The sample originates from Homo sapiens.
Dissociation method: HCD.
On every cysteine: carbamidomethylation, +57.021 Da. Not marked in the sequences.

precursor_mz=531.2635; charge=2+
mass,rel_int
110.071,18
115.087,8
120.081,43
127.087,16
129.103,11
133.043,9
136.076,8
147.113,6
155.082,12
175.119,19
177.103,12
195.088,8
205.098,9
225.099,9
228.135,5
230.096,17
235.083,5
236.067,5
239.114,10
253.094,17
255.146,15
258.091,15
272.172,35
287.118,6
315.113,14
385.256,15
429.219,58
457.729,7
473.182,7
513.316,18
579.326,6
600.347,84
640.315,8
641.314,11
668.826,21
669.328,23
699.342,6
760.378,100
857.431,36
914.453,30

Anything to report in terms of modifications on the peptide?
No, there is none to report.

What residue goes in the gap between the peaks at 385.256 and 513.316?
Measured gap 128.060 versus residue mass 128.059: a match to glutamine (Q).

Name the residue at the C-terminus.
Arginine, i.e. R.

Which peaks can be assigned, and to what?
760.38: y6
600.35: y5
429.22: y7^2+
120.08: immonium F
857.43: y7
272.17: y2
914.45: y8
175.12: y1
513.32: y4
230.10: PC-CO internal
127.09: GP-CO internal
255.15: y2-NH3
258.09: PC internal
385.26: y3
315.11: GPC internal
177.10: a2
155.08: GP internal
133.04: immonium C(cam)
205.10: b2
473.18: PCSQ internal
457.73: y8^2+

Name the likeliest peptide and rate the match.
FGPCSQLPR
Match probability: 99%

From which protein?
Retinaldehyde-binding protein 1 (RLBP1, P12271), residues 34 to 42.

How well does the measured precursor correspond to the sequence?
Computed m/z 531.2635, giving 0.0 ppm error.

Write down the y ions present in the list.
y1, y2, y3, y4, y5, y6, y7 and y8.

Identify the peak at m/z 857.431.
Ion y7 is the peak at m/z 857.431: the last 7 residues (PCSQLPR), charge 1+.